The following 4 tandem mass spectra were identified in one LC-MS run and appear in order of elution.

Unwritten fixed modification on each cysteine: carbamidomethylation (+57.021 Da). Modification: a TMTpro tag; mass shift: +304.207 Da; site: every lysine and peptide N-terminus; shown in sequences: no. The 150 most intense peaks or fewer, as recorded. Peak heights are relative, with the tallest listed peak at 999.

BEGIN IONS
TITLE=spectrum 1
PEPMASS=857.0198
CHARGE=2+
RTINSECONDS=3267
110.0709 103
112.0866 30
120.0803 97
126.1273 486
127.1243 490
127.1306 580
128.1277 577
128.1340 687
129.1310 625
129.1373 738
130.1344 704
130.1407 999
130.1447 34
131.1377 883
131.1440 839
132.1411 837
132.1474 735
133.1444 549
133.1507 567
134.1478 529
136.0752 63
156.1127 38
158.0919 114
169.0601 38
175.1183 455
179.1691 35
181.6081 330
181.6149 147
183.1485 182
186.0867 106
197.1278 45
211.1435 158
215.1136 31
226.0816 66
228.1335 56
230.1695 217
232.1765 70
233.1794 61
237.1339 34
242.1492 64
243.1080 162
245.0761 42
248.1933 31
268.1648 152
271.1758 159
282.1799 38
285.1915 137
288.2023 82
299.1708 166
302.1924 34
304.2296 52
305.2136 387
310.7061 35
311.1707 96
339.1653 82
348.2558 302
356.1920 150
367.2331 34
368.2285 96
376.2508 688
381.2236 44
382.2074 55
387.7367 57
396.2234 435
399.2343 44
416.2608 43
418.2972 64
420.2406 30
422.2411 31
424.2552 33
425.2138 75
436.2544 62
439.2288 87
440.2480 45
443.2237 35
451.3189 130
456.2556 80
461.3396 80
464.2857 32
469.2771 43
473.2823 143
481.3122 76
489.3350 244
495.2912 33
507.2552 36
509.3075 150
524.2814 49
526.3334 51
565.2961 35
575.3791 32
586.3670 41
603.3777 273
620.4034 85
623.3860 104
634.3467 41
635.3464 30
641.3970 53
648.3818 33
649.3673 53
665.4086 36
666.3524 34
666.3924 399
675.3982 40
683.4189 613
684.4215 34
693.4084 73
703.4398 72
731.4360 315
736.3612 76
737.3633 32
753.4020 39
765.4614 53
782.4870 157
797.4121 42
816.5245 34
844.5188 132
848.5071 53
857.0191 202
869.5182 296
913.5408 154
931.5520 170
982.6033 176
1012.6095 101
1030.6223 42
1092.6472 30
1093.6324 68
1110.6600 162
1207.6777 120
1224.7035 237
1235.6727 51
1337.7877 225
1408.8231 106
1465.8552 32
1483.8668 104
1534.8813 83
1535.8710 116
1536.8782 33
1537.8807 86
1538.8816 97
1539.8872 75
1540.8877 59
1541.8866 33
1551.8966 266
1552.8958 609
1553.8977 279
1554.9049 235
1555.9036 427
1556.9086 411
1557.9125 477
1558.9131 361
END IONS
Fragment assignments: 112.0866 immonium R-NH3, 126.1273 tag reporter, 127.1243 tag reporter, 127.1306 tag reporter, 128.1277 tag reporter, 128.1340 tag reporter, 129.1310 tag reporter, 129.1373 tag reporter, 130.1344 tag reporter, 130.1407 tag reporter, 130.1447 tag reporter, 131.1377 tag reporter, 131.1440 tag reporter, 132.1411 tag reporter, 132.1474 tag reporter, 133.1444 tag reporter, 133.1507 tag reporter, 134.1478 tag reporter, 158.0919 y1-NH3, 175.1183 y1, 183.1485 internal PL-CO, 186.0867 internal GQ, 197.1278 internal VP, 211.1435 internal PL, 215.1136 internal NQ-CO, 228.1335 internal LN, 242.1492 internal QL, 243.1080 internal NQ, 268.1648 internal PLG, 271.1758 y2-NH3, 288.2023 y2, 299.1708 internal LGQ, 305.2136 intact tag, 348.2558 a1, 356.1920 internal LNQ, 367.2331 internal VPLG, 376.2508 b1, 396.2234 internal PLGQ, 399.2343 y3-NH3, 416.2608 y3, 443.2237 internal NQLS, 456.2556 y4-NH3, 461.3396 a2, 469.2771 internal LNQL, 473.2823 y4, 489.3350 b2, 509.3075 internal PLGQL, 575.3791 a3, 586.3670 y5, 603.3777 b3, 666.3924 y6-NH3, 683.4189 y6, 684.4215 y6 iso1, 703.4398 a4, 731.4360 b4, 765.4614 y7-NH3, 782.4870 y7, 816.5245 a5, 844.5188 b5, 848.5071 p-NH3 2+, 857.0191 p 2+, 869.5182 y8, 913.5408 b6-H2O, 931.5520 b6, 982.6033 y9, 1012.6095 b7-H2O, 1030.6223 b7, 1092.6472 y10-H2O, 1093.6324 y10-NH3, 1110.6600 y10, 1207.6777 y11-NH3, 1224.7035 y11, 1337.7877 y12
Rank 1: ALNQLSVPLGQLR
Confidence in the match: high
Other candidates: none close
Elemental formula: C70[13C]7H134N20[15N]2O21; Share of listed intensity explained: 72%; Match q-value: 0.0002; Order taken from the database: none

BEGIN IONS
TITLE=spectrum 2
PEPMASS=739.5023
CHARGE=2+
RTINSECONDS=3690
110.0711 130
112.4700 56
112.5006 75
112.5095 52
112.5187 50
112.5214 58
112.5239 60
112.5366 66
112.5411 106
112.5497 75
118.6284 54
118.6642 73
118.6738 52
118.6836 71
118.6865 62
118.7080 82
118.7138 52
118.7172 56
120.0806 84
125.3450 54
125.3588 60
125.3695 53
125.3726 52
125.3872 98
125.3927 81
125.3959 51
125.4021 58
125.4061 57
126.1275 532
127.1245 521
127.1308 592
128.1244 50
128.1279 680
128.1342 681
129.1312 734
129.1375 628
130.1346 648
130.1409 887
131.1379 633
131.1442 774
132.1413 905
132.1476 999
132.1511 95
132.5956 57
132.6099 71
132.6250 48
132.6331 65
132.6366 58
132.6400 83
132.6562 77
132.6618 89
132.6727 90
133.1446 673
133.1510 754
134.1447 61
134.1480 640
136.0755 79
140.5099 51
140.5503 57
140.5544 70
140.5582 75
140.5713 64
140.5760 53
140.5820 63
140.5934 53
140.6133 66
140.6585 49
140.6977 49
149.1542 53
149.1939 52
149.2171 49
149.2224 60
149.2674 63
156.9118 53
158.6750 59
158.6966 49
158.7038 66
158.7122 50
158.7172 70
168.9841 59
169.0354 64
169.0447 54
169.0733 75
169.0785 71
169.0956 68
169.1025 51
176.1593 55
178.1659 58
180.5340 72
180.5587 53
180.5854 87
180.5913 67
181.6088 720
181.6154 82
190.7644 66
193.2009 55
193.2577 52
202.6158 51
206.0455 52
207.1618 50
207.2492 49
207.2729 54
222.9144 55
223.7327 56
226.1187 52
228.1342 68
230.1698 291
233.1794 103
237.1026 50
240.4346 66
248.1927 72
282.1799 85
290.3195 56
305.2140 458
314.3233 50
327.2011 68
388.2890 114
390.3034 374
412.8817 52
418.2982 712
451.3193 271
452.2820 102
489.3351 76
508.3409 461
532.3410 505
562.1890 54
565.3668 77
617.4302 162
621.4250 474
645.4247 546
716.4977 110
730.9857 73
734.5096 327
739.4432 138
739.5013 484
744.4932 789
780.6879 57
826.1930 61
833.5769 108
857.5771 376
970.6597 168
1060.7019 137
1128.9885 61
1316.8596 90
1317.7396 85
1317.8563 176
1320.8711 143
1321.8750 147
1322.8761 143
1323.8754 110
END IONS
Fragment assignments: 126.1275 tag reporter, 127.1245 tag reporter, 127.1308 tag reporter, 128.1244 tag reporter, 128.1279 tag reporter, 128.1342 tag reporter, 129.1312 tag reporter, 129.1375 tag reporter, 130.1346 tag reporter, 130.1409 tag reporter, 131.1379 tag reporter, 131.1442 tag reporter, 132.1413 tag reporter, 132.1476 tag reporter, 132.1511 tag reporter, 133.1446 tag reporter, 133.1510 tag reporter, 134.1447 tag reporter, 134.1480 tag reporter, 228.1342 internal NL, 305.2140 intact tag, 327.2011 internal NLV, 390.3034 a1, 418.2982 b1, 451.3193 y1, 508.3409 y2, 532.3410 b2, 617.4302 a3, 621.4250 y3, 645.4247 b3, 716.4977 y4-H2O, 730.9857 p-NH3 2+, 734.5096 y4, 739.5013 p 2+, 744.4932 b4, 833.5769 y5, 857.5771 b5, 970.6597 b6, 1060.7019 y7
Rank 1: INLVILGK
Confidence in the match: high
Other candidates: none close
Elemental formula: C57[13C]14H126N12[15N]4O16; Share of listed intensity explained: 68%; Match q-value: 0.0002; Order taken from the database: none

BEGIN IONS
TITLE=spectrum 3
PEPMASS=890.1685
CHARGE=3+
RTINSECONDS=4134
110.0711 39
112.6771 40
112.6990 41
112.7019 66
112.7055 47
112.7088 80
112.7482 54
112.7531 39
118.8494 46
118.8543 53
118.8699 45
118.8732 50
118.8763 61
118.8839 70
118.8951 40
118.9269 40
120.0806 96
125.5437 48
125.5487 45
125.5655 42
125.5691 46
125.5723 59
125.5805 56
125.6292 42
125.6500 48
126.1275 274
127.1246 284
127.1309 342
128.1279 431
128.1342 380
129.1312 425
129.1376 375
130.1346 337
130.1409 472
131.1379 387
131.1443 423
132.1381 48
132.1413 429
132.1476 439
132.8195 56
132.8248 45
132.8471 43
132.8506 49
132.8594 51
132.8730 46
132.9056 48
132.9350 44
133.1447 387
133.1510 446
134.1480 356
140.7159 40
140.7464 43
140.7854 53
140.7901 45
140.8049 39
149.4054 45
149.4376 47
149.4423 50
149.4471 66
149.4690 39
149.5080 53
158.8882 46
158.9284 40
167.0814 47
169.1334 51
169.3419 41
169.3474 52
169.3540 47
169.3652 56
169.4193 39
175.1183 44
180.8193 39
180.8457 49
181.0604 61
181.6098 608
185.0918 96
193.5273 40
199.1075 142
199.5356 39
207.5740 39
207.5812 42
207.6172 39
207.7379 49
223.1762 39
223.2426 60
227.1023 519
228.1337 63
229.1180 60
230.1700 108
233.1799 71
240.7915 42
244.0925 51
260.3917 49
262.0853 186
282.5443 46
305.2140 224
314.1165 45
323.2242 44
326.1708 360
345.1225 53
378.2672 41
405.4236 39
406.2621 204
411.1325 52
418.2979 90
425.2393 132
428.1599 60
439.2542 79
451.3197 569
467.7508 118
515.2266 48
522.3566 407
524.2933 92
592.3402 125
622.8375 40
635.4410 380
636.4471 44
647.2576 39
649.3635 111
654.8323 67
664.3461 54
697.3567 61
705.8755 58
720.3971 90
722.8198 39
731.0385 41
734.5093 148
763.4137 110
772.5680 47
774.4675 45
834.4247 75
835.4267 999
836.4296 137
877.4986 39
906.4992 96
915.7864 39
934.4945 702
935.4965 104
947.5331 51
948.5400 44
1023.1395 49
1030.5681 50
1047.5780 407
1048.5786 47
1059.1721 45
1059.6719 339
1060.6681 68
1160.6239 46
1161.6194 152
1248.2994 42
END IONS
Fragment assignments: 126.1275 tag reporter, 127.1246 tag reporter, 127.1309 tag reporter, 128.1279 tag reporter, 128.1342 tag reporter, 129.1312 tag reporter, 129.1376 tag reporter, 130.1346 tag reporter, 130.1409 tag reporter, 131.1379 tag reporter, 131.1443 tag reporter, 132.1381 tag reporter, 132.1413 tag reporter, 132.1476 tag reporter, 133.1447 tag reporter, 133.1510 tag reporter, 134.1480 tag reporter, 199.1075 internal PE-CO, 227.1023 internal PE, 228.1337 internal IN, 229.1180 internal EV, 244.0925 internal GAD, 262.0853 internal NM[Oxidation], 305.2140 intact tag, 326.1708 internal VPE, 378.2672 a1, 406.2621 b1, 425.2393 internal VPEV, 451.3197 y1, 522.3566 y2, 592.3402 b2, 635.4410 y3, 636.4471 y3 iso1, 649.3635 b3, 720.3971 b4, 734.5093 y4, 835.4267 b5, 836.4296 b5 iso1, 906.4992 a6, 934.4945 b6, 935.4965 b6 iso1, 1030.5681 y17-NH3 2+, 1047.5780 b7, 1048.5786 b7 iso1, 1059.6719 y7, 1060.6681 y7 iso1, 1161.6194 b8
Rank 1: TWGADVINM[Oxidation]TTVPEVVLAK
Confidence in the match: high
Other candidates: none close
Elemental formula: C108[13C]14H200N24[15N]4O35S; Share of listed intensity explained: 69%; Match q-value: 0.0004; Order taken from the database: M9-V12, P13-V15

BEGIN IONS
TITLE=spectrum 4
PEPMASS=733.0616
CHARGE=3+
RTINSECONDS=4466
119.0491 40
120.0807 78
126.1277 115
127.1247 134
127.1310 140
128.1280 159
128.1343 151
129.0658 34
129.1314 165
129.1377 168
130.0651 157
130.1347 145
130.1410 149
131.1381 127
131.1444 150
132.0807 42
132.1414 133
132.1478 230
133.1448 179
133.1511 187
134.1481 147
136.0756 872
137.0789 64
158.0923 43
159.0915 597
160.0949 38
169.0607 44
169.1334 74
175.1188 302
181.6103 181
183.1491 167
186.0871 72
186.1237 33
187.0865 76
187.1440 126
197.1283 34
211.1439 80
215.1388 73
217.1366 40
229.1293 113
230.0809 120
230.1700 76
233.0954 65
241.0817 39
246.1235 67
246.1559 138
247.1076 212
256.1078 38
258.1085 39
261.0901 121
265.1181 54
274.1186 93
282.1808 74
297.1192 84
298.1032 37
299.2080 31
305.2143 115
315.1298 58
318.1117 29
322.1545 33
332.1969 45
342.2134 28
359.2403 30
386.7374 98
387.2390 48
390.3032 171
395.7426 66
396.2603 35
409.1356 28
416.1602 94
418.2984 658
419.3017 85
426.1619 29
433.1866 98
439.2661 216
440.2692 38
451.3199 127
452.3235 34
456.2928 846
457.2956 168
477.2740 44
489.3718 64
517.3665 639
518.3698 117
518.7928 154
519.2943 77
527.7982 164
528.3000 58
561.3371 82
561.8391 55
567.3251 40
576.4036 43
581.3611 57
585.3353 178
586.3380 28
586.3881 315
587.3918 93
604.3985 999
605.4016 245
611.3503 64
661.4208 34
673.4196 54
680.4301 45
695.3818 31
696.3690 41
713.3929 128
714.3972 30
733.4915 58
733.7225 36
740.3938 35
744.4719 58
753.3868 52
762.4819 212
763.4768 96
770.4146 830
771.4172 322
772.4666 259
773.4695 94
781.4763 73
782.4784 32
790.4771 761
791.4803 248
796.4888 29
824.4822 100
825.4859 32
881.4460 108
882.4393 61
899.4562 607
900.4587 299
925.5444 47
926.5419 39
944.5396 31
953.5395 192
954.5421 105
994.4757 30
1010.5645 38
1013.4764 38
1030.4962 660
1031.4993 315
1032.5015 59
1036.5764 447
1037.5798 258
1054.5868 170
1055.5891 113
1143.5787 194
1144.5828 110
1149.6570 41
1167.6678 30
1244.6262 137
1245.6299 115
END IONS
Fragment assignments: 126.1277 tag reporter, 127.1247 tag reporter, 127.1310 tag reporter, 128.1280 tag reporter, 128.1343 tag reporter, 129.1314 tag reporter, 129.1377 tag reporter, 130.1347 tag reporter, 130.1410 tag reporter, 131.1381 tag reporter, 131.1444 tag reporter, 132.1414 tag reporter, 132.1478 tag reporter, 133.1448 tag reporter, 133.1511 tag reporter, 134.1481 tag reporter, 136.0756 immonium Y, 137.0789 immonium Y iso1, 158.0923 y1-NH3, 159.0915 immonium W, 160.0949 immonium W iso1, 175.1188 y1, 183.1491 internal PI-CO, 186.0871 internal GQ, 187.1440 internal TL-CO, 197.1283 internal TL-H2O, 211.1439 internal PI, 215.1388 internal TL, 229.1293 y2-NH3, 233.0954 internal ME-CO, 246.1235 internal SW-CO, 246.1559 y2, 247.1076 internal YT-H2O, 256.1078 internal SW-H2O, 258.1085 internal QE, 261.0901 internal ME, 265.1181 internal YT, 274.1186 internal SW, 282.1808 internal PIA, 297.1192 internal EGQ-H2O, 305.2143 intact tag, 315.1298 internal EGQ, 318.1117 internal MEG, 342.2134 y3-NH3, 359.2403 y3, 390.3032 a1, 418.2984 b1, 419.3017 b1 iso1, 439.2661 y4-NH3, 440.2692 y4-NH3 iso1, 456.2928 y4, 457.2956 y4 iso1, 489.3718 a2, 517.3665 b2, 518.3698 b2 iso1, 567.3251 y5-H2O, 576.4036 a3, 585.3353 y5, 586.3380 y5 iso1, 586.3881 b3-H2O, 587.3918 b3-H2O iso1, 604.3985 b3, 605.4016 b3 iso1, 695.3818 y6-H2O, 696.3690 y6-NH3, 713.3929 y6, 714.3972 y6 iso1, 753.3868 y7-NH3, 762.4819 a4, 770.4146 y7, 771.4172 y7 iso1, 772.4666 b4-H2O, 773.4695 b4-H2O iso1, 790.4771 b4, 791.4803 b4 iso1, 881.4460 y8-H2O, 899.4562 y8, 900.4587 y8 iso1, 925.5444 a5, 926.5419 a5 iso1, 953.5395 b5, 954.5421 b5 iso1, 1013.4764 y9-NH3, 1030.4962 y9, 1031.4993 y9 iso1, 1032.5015 y9 iso2, 1036.5764 b6-H2O, 1037.5798 b6-H2O iso1, 1054.5868 b6, 1055.5891 b6 iso1, 1143.5787 y10, 1144.5828 y10 iso1, 1149.6570 b7-H2O, 1167.6678 b7, 1244.6262 y11, 1245.6299 y11 iso1
Rank 1: LVSWYTLMEGQEPIAR
Confidence in the match: high
Other candidates: none close
Elemental formula: C94[13C]7H158N22[15N]2O28S; Share of listed intensity explained: 84%; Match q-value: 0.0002; Order taken from the database: none

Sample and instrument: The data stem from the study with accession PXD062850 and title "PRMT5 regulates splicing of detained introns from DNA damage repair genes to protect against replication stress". The specimen is from Homo sapiens. Sample details: material: Merkel cell carcinoma cells. The sample was digested using trypsin. Peptides were fragmented with HCD and the spectra were recorded on Orbitrap Eclipse.